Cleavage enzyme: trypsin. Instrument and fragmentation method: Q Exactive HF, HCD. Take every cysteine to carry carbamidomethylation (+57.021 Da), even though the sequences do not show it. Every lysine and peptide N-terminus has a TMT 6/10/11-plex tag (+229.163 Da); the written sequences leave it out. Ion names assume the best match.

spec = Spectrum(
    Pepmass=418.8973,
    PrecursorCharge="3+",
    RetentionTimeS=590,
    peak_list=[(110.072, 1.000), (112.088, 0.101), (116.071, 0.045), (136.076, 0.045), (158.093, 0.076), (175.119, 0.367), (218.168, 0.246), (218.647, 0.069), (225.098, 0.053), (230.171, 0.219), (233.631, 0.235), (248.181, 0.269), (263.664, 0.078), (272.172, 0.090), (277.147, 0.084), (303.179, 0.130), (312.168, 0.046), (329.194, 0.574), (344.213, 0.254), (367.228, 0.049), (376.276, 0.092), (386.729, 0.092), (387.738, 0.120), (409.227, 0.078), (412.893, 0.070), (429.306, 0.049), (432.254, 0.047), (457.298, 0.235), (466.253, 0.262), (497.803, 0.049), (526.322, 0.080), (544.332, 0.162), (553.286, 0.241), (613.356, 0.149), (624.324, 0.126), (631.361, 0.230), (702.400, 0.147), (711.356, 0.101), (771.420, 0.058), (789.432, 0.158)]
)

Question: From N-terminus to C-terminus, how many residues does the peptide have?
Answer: Length: 10 residues.

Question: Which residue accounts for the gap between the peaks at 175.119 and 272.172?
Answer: The interval measures 97.053 and matches proline (P), residue mass 97.053.

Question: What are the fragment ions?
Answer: 110.072 (H immonium) | 329.194 (y3) | 175.119 (y1) | 466.253 (y4) | 344.213 (b1) | 553.286 (y5) | 233.631 (y4++) | 457.298 (b2) | 631.361 (b4) | 230.171 (whole tag) | 544.332 (b3) | 789.432 (b6) | 613.356 (b4-H2O) | 702.400 (b5) | 624.324 (y6) | 711.356 (y7) | 112.088 (R-NH3 immonium) | 272.172 (y2) | 277.147 (y5++) | 526.322 (b3-H2O) | 158.093 (y1-NH3) | 412.893 (precursor-H2O+++) | 771.420 (b6-H2O) | 225.098 (int(SH)) | 429.306 (a2) | 312.168 (y3-NH3)

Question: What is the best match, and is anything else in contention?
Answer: NLSSASHGPR
P(correct): 99%

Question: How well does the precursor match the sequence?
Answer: m/z (calc) = 418.8966; error = +1.7 ppm.

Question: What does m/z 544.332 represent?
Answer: Ion b3 is the peak at m/z 544.332: the first 3 residues (NLS), charge 1+.

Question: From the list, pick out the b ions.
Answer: b1, b2, b3, b4, b5 and b6.

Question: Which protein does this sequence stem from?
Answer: GRB2-associated-binding protein 2 (Gab2, Q9EQH1), residues 132 to 141.